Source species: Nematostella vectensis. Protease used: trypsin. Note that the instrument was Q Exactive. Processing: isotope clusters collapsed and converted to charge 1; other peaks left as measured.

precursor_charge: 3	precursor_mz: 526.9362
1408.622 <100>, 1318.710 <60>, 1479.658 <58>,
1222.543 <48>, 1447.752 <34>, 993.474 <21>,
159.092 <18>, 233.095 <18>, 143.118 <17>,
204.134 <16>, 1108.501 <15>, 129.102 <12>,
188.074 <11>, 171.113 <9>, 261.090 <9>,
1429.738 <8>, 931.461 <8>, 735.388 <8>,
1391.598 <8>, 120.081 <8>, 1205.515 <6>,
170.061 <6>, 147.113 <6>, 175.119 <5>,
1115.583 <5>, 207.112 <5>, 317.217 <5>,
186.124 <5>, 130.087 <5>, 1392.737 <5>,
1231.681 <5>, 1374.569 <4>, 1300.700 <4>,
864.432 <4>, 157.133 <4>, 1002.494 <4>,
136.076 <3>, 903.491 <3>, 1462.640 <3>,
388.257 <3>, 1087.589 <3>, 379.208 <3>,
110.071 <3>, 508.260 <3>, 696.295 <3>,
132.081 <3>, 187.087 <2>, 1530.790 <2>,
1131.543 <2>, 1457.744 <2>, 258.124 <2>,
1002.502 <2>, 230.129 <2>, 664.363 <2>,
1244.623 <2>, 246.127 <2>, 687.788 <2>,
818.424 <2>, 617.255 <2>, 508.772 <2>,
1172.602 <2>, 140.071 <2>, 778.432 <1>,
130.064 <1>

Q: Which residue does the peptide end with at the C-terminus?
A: Lysine, i.e. K.

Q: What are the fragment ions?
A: 120.081 = imm. F, 129.102 = y1-H2O, 130.087 = y1-NH3, 147.113 = y1, 186.124 = y2-H2O, 204.134 = y2, 233.095 = a2, 261.090 = b2, 317.217 = y3, 388.257 = y4, 664.363 = y6, 903.491 = y9, 1231.681 = y12, 1300.700 = y13-H2O, 1318.710 = y13, 1429.738 = y14-H2O, 1447.752 = y14

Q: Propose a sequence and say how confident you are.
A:
  MESTARPAAFEALGK (prob. 99%)

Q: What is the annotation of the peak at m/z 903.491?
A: m/z 903.491 represents y9, namely the last 9 residues (PAAFEALGK), charge 1+.

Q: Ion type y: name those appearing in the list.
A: y1, y2, y3, y4, y6, y9, y12, y13 and y14.

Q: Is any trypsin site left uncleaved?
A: None.

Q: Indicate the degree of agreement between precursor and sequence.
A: The calculated m/z comes out at 526.9363, for an error of -0.3 ppm.